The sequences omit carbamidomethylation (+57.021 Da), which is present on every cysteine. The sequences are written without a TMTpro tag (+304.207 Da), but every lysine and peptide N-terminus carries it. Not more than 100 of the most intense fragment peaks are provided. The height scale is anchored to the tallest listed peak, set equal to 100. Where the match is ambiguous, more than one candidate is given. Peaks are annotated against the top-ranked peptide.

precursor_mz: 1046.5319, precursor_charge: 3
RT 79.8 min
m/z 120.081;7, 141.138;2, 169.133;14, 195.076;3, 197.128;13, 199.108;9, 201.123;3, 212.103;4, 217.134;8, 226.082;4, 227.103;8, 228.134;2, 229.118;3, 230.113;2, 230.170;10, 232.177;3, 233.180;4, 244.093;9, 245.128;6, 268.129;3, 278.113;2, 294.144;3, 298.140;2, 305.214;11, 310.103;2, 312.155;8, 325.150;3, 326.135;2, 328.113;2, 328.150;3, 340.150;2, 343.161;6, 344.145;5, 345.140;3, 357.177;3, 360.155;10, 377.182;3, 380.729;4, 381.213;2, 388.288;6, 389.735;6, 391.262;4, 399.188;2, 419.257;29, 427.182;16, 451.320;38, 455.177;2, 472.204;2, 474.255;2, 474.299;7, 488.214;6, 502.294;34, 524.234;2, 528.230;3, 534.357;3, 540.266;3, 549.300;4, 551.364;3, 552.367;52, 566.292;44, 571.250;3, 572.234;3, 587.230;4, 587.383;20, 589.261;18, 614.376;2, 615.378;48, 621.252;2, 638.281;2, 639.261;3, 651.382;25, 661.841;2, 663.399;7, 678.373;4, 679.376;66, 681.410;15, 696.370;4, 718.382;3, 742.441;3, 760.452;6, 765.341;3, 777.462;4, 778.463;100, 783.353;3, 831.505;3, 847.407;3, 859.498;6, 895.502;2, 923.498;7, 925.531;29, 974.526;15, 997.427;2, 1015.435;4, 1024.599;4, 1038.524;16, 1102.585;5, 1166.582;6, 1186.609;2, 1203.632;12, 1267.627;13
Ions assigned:
451.320: y1+ +K
552.367: y2+ +T
681.410: y3+ +E
778.463: y4+ +P
389.735: y4++
925.531: y5+ +F
1024.599: y6+ +V
419.257: b1+ +N
566.292: b2+ +M(ox)
679.376: b3+ +I
923.498: b5+ +PF
1038.524: b6+ +D
1166.582: b7+ +Q
534.357: y2-H2O+
663.399: y3-H2O+
760.452: y4-H2O+
380.729: y4-H2O++
502.294: b2-CH4SO+
615.378: b3-CH4SO+
859.498: b5-CH4SO+
974.526: b6-CH4SO+
1102.585: b7-CH4SO+
391.262: a1+
651.382: a3+
895.502: a5+
199.108: internal PE-CO
201.123: internal ID-CO
217.134: internal PF-CO
227.103: internal PE
228.134: internal LN
229.118: internal ID
244.093: internal DQ
245.128: internal PF
328.150: internal PET
343.161: internal DLN
344.145: internal IDD
357.177: internal LNE
360.155: internal PFD
472.204: internal DLNE
488.214: internal PFDQ
120.081: F immonium
305.214: whole tag
Candidates, best first:
#1 NM(ox)IPFDQM(ox)TIDDLNEVFPETK: 0.90
Modified residues: oxidation on M2 and oxidation on M8 | Formula: C126[13C]14H219N27[15N]4O45S2 | Theoretical neutral mass: 3136.5594 Da | Precursor error: +4.6 ppm | Share of listed intensity explained: 71% | Protein: ATP synthase peripheral stalk subunit d, mitochondrial (Atp5pd, P31399) | Position in protein: 124-144 | Organism: Rattus norvegicus

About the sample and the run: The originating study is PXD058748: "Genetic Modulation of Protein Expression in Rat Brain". The sample was taken from Rattus norvegicus. The sample: material: whole brain. Enzyme used for proteolysis: trypsin. Precursors were fragmented using HCD; instrument: Orbitrap Fusion.